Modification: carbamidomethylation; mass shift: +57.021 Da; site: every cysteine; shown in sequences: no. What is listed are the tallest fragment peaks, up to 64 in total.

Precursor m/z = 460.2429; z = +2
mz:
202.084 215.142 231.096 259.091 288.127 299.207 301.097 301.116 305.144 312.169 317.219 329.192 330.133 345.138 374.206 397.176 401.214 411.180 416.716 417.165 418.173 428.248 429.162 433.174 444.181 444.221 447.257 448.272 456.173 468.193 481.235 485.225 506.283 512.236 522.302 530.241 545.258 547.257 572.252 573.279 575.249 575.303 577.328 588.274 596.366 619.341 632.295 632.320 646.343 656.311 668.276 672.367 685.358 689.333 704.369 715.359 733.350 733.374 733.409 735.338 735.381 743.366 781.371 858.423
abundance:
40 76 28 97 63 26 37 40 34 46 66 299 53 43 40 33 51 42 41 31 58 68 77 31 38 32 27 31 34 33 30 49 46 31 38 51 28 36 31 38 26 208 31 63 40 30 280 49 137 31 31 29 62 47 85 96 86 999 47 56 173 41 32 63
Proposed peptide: SVSAEELGK - strong, 95%
Modifications: none
Molecular formula: C38H66N10O16
Calculated monoisotopic mass: 918.4658 Da
Precursor error: +5.9 ppm
Explained intensity: 34%
Bond coverage: 4 of 8
From protein: Isoleucine--tRNA ligase (ileS, P0C123)
Protein's organism: Brucella abortus
Neutral mass: 918.471 Da
Marked peaks: [(317.219, "y(3)"), (575.303, "y(5)"), (646.343, "y(6)"), (733.374, "y(7)"), (299.207, "y(3)-H2O"), (428.248, "y(4)-H2O"), (715.359, "y(7)-H2O"), (417.165, "SAEE internal")]

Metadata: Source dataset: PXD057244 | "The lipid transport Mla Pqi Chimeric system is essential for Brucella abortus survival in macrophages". Sample source (organism): Brucella abortus. Conditions of this sample: material: cell lysate; extract: Strep-tag affinity pull-down of MpcA (MagStrep XT beads). Digestion of the proteins employed trypsin. These spectra were measured on timsTOF Pro.